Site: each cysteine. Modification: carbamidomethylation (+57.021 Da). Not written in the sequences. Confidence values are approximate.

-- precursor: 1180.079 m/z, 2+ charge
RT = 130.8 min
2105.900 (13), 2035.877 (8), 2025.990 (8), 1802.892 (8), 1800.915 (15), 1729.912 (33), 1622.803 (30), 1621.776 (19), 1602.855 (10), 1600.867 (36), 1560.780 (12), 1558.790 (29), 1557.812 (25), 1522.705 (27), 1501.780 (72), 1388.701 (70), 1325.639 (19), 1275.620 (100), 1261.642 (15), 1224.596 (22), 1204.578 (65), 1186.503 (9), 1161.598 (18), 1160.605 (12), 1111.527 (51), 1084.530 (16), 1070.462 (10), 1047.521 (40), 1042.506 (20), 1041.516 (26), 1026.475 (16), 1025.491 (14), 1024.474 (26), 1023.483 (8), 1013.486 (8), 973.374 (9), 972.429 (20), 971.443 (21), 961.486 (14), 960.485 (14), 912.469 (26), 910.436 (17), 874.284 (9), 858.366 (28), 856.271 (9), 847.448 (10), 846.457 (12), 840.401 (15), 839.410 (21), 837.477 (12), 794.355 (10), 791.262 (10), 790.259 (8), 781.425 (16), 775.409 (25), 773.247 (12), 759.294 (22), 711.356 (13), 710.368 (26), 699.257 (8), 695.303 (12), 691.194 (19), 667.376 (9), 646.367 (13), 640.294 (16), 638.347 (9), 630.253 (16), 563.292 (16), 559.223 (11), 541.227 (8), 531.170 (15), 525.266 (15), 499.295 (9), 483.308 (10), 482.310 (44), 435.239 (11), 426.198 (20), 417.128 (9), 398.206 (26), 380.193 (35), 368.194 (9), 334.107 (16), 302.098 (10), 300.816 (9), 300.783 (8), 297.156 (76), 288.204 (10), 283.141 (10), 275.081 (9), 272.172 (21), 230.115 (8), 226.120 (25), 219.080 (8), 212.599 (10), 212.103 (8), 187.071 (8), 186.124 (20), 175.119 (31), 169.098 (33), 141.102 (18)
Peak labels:
y(11)+	1275.620
internal-PQA	297.156
y(13)+	1501.780
y(12)+	1388.701
y(10)+	1204.578
y(4)+	482.310
y(14)+	1600.867
y(15)+	1729.912
y(1)+	175.119
b(8)+	858.366
y(8)+	912.469
y(9)+	1041.516
y(9)-NH3+	1024.474
b(7)+	759.294
b(9)+	971.443
y(2)+	272.172
internal-PQAE	426.198
b(3)+	334.107
b(6)+	630.253
b(10)+	1084.530
y(7)+	781.425
internal-PQAEV	525.266
y(16)+	1800.915
b(7)-CH4SO+	695.303
b(5)+	559.223
internal-GQP	283.141
y(6)+	667.376
internal-PQAEVL	638.347
b(2)+	219.080
Interpretation: AM(+15.99)DPQAEVLLAYEMNGQPLPR
Confidence in the match: secure, 99%
Calculated mass: 2358.1348 Da; Intensity explained: 44%; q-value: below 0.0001; Source protein: Sulfite oxidase, mitochondrial (Suox, Q07116); Protein positions: 340-360; Measured neutral mass: 2358.143 Da

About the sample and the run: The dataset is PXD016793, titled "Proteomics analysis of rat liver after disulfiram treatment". The sample was taken from Rattus norvegicus. Conditions of this sample: strain: Sprague-Dawley; material: liver; treatment: none (standard diet alone); dose: 0 mg/kg body weight; medium: standard diet; time: 12 weeks. For digestion, trypsin was used. These are HCD spectra acquired on Q Exactive.